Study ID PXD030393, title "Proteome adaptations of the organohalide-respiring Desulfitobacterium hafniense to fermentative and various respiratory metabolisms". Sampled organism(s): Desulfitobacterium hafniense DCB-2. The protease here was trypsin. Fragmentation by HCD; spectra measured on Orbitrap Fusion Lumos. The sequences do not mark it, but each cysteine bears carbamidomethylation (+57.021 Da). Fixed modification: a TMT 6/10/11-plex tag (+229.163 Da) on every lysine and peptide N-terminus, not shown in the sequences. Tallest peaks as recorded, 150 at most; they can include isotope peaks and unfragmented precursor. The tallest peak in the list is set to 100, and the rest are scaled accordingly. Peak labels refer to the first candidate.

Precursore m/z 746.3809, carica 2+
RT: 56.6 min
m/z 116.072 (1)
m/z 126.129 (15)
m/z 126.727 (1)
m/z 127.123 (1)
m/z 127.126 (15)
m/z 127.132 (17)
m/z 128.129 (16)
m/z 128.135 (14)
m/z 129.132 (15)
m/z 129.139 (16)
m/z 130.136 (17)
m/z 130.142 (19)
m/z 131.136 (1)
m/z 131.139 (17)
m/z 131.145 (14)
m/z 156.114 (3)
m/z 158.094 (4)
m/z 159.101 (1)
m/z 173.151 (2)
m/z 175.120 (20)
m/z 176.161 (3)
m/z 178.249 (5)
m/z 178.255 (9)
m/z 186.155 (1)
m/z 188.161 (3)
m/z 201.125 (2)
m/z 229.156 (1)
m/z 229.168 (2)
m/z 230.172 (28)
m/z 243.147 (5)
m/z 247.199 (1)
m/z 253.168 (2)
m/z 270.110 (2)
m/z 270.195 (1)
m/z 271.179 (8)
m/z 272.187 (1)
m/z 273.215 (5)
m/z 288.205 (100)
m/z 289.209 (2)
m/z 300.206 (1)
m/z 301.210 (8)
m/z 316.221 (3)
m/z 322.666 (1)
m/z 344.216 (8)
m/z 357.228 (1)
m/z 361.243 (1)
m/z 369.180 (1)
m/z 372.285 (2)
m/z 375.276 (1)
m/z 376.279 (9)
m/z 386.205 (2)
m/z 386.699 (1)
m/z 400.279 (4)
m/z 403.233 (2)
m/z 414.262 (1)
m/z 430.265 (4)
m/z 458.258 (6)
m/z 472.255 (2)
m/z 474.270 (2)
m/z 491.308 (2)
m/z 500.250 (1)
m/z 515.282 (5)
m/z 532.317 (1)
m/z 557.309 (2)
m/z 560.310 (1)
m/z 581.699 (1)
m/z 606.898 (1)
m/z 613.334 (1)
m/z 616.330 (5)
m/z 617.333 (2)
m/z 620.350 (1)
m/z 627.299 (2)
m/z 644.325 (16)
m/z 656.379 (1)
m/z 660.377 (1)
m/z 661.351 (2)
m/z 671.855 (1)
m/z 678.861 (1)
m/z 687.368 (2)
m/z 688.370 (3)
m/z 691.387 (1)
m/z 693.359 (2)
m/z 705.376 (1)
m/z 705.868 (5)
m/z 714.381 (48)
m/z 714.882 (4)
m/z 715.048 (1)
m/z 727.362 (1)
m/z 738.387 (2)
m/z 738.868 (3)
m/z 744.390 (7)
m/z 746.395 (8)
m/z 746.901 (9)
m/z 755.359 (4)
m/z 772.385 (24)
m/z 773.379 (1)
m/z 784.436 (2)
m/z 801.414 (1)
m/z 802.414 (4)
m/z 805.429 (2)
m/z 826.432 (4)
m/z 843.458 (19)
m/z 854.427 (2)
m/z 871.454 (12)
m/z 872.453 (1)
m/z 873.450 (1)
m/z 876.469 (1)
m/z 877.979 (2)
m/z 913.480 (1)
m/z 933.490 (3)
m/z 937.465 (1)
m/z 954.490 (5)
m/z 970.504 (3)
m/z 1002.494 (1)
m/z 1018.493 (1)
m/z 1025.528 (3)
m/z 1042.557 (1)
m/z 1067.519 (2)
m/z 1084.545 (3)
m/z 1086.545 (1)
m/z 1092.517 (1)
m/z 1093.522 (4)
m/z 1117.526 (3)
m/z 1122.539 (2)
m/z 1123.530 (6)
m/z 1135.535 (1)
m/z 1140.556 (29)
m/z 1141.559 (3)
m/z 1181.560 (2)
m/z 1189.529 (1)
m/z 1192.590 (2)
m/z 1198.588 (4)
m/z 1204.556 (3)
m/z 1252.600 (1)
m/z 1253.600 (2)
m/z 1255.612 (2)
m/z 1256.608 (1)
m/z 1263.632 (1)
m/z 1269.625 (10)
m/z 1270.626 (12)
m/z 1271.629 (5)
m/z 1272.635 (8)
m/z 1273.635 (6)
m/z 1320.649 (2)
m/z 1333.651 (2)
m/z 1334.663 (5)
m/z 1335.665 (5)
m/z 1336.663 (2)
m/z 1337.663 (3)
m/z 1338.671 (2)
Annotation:
126.129 tag reporter
127.123 tag reporter
127.126 tag reporter
127.132 tag reporter
128.129 tag reporter
128.135 tag reporter
129.132 tag reporter
129.139 tag reporter
130.136 tag reporter
130.142 tag reporter
131.136 tag reporter
131.139 tag reporter
131.145 tag reporter
158.094 y1-NH3
175.120 y1
230.172 cleaved tag
270.195 y2-H2O
271.179 y2-NH3
288.205 y2
289.209 y2 iso1
316.221 a1
344.216 b1
386.205 y3-NH3
403.233 y3
430.265 a2
458.258 b2
474.270 y4
515.282 b3
557.309 y5-CH4SO
616.330 a4
627.299 b4-NH3
644.325 b4
656.379 y6-CH4SO
714.381 prec-CH4SO^2+
714.882 prec-CH4SO^2+ iso1
744.390 a5
755.359 b5-NH3
772.385 b5
784.436 y7-CH4SO
843.458 a6
854.427 b6-NH3
871.454 b6
872.453 b6 iso1
913.480 y8-CH4SO
954.490 b7-CH4SO
970.504 y9-CH4SO
1018.493 b7
1025.528 b8-CH4SO
1084.545 y10-CH4SO
1140.556 b9-CH4SO
1141.559 b9-CH4SO iso1
1204.556 b9
Call: NNGEQVM(ox)ADIR (confidence 99%)
Mods: oxidation on M7
Formula: C57[13C]4H103N18[15N]O22S
Theoretical neutral mass: 1490.7350 Da
Precursor error: +8.2 ppm
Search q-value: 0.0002
Source protein: CRISPR-associated helicase Cas3 (Dhaf_3933, B8FSG0)
Protein positions: 248-258
Taxon: Desulfitobacterium hafniense
Measured neutral mass: 1490.747 Da
Likely also present: AVCGANAEDK, charge 2, m/z 746.90; its peaks: y1 376.279, b2 400.279, y2 491.308, b3 560.310, b4 617.333, y3 620.350, b5 688.370, y4 691.387, b6 802.414, y5 805.429, b7 873.450, y6 876.469, y7 933.490, b8 1002.494, y8 1093.522, b9 1117.526, y9 1192.590